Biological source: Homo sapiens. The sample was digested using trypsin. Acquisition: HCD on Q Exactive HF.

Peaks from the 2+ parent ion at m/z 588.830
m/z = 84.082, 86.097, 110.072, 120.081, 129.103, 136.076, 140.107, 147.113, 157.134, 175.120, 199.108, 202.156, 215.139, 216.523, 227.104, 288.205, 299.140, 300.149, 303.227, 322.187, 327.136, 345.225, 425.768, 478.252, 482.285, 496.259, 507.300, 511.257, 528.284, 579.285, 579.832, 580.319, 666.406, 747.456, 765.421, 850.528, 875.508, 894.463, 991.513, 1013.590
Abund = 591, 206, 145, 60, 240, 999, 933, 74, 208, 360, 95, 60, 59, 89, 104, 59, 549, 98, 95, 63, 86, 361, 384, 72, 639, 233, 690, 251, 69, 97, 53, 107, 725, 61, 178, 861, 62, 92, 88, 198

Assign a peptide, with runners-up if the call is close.
YYK[Propionyl]K[Propionyl]HGIR
Chance of being right: 0.90

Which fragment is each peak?
Imm-L/I 86.097, Imm-H 110.072, Imm-Y 136.076, y1 175.120, y2 288.205, a2 299.140, int K[Propionyl]H 322.187, b2 327.136, y3 345.225, y6++ 425.768, y4 482.285, y7++ 507.300, b3 511.257, p-H2O++ 579.832, p-NH3++ 580.319, y5 666.406, y6 850.528, y7 1013.590

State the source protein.
Aconitate hydratase, mitochondrial (ACO2, Q99798), residues 649 to 656.

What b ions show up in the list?
b2 and b3.

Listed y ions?
y1, y2, y3, y4, y5, y6 and y7.

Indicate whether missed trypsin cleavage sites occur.
It has none.